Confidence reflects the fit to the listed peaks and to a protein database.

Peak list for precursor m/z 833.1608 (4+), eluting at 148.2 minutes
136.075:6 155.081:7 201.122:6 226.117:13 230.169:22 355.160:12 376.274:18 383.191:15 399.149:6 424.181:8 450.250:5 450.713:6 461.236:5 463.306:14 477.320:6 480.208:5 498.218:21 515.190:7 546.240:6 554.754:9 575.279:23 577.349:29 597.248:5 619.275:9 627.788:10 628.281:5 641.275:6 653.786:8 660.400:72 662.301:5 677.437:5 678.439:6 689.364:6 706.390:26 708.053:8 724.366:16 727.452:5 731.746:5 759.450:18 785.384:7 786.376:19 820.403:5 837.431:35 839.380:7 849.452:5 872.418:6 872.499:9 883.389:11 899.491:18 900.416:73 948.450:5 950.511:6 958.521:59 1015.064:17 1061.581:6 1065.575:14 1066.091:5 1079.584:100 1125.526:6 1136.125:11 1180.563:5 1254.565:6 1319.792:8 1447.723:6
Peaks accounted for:
155.08 internal PG
226.12 internal PQ
230.17 intact tag
355.16 internal PQE
376.27 y1
383.19 internal PGLD
461.24 b2
463.31 y2
498.22 internal PGLDD
515.19 internal PQEC[+57.0215]
575.28 b3
577.35 y3
689.36 y4-NH3
706.39 y4
724.37 y11 2+
786.38 b5
820.40 y5-NH3
837.43 y5
872.42 a6
883.39 b6-NH3
900.42 b6
950.51 y6
958.52 y15 2+
1125.53 b8
1180.56 y8
1254.57 b9
1447.72 y11
First choice: [+229.1629]-AC[+57.0215]NPNNPQEC[+57.0215]LLLEPGLDDIMENSK[+229.1629]
Reliability: 99%
Theoretical neutral mass: 3328.6143 Da; Precursor mass error: -0.1 ppm; Bonds covered: 15 of 24; Source protein: Angiotensin-converting enzyme 2 (ACE2, Q56H28); Protein positions: 132-156; Observed mass: 3328.614 Da

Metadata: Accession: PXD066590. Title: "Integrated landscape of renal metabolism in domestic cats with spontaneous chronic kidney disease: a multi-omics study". Sample: Felis catus. Conditions of this sample: material: kidney cortex. Proteins were digested with trypsin. Spectra were acquired on Orbitrap Fusion Lumos.